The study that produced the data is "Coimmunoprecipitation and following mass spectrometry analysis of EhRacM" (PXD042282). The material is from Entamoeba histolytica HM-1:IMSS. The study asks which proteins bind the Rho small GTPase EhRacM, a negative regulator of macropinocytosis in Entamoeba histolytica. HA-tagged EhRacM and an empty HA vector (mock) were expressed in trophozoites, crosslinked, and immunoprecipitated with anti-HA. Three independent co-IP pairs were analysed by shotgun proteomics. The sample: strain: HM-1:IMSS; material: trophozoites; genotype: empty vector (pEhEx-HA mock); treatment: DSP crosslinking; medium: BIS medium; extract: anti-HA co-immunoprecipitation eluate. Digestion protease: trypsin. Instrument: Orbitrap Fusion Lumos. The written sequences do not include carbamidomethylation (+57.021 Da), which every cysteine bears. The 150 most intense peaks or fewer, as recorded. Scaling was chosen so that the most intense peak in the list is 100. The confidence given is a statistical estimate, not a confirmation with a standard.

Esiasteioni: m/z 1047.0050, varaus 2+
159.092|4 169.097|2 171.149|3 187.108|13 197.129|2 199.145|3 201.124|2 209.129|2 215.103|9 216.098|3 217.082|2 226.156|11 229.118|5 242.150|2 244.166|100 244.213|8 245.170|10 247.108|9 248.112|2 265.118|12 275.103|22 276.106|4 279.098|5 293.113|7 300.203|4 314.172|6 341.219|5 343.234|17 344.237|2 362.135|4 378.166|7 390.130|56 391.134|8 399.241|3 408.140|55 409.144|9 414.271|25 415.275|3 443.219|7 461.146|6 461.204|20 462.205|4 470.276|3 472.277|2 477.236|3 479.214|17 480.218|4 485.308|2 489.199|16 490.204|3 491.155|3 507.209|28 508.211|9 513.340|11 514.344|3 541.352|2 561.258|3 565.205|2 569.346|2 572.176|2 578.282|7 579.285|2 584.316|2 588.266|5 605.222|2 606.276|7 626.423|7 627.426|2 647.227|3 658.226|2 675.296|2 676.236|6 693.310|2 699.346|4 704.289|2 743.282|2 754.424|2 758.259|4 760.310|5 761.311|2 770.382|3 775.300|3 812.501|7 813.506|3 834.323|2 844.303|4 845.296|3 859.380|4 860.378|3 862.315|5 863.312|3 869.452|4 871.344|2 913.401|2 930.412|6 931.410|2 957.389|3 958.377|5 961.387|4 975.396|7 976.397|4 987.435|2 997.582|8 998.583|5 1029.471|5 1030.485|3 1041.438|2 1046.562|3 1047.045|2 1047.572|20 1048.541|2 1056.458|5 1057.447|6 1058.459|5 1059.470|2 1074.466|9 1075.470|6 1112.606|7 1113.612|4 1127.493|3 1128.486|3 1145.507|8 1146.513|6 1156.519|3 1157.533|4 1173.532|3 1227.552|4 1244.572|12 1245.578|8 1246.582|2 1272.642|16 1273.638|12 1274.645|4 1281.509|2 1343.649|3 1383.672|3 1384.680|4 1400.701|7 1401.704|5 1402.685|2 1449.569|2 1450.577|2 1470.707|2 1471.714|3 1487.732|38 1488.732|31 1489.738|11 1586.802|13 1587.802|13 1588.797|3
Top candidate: EYDVVSQCDGQWLVAVPK [99%]
Molecular formula: C93H141N23O30S; Calculated mass: 2091.9935 Da; Precursor error: +0.9 ppm; Intensity explained: 69%; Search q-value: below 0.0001; Protein: Uncharacterized protein (EHI_024530, C4M0J5); Protein positions: 239-256; Precursor neutral mass: 2091.995 Da; Order taken from the database: E1-Y2, G10-Q11, P17-K18
What each peak is:
159.092	imm(W)
169.097	int VS-H2O
171.149	int VV-CO
187.108	int VS
197.129	int VP
199.145	int VV
215.103	int DV
216.098	int SQ
226.156	y2-H2O
244.166	y2
245.170	y2 13C
265.118	a2
275.103	b2-H2O
276.106	b2-H2O 13C
279.098	int YD
293.113	b2
314.172	int DVV
343.234	y3
344.237	y3 13C
378.166	int YDV
390.130	b3-H2O
391.134	b3-H2O 13C
399.241	int WLV
408.140	b3
409.144	b3 13C
414.271	y4
415.275	y4 13C
461.146	int QCDG
470.276	int WLVA
477.236	int YDVV
479.214	a4
480.218	a4 13C
489.199	b4-H2O
490.204	b4-H2O 13C
491.155	int SQCD
507.209	b4
508.211	b4 13C
513.340	y5
514.344	y5 13C
578.282	a5
579.285	a5 13C
588.266	b5-H2O
606.276	b5
626.423	y6
627.426	y6 13C
675.296	b6-H2O
693.310	b6
812.501	y7
813.506	y7 13C
997.582	y9
998.583	y9 13C
1112.606	y10
1113.612	y10 13C
1272.642	y11
1273.638	y11 13C
1274.645	y11 13C2
1281.509	b11
1383.672	y12-NH3
1384.680	y12-NH3 13C
1400.701	y12
1401.704	y12 13C
1449.569	b12-H2O
1450.577	b12-H2O 13C
1470.707	y13-NH3
1471.714	y13-NH3 13C
1487.732	y13
1488.732	y13 13C
1489.738	y13 13C2
1586.802	y14
1587.802	y14 13C
1588.797	y14 13C2